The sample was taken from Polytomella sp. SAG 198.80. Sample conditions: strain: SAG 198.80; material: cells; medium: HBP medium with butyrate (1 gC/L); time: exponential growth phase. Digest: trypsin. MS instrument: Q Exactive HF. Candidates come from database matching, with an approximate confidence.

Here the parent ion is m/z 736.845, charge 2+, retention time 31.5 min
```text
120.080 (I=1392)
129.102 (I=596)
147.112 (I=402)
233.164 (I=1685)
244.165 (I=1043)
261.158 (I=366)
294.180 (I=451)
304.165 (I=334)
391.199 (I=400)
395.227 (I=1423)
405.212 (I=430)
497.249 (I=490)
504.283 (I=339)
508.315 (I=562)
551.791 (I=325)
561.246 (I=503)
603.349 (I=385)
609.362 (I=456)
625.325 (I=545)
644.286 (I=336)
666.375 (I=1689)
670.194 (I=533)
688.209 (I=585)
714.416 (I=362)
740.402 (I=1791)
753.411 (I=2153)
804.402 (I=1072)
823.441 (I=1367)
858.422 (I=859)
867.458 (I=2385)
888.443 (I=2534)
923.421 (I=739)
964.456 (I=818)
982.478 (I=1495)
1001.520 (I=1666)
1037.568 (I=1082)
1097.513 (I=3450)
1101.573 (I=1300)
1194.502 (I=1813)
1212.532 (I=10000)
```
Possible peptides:
1. LFDDDNSGTITFK 99%
Molecular formula: C65H97N15O24; Share of listed intensity explained: 58%; Order taken from the database: L1-F2
What each peak is:
  120.08 immonium F
  129.10 y1-H2O
  147.11 y1
  233.16 a2
  261.16 b2
  294.18 y2
  395.23 y3
  508.32 y4
  609.36 y5
  666.38 y6
  753.41 y7
  867.46 y8
  964.46 y9-H2O
  982.48 y9
  1097.51 y10
  1212.53 y11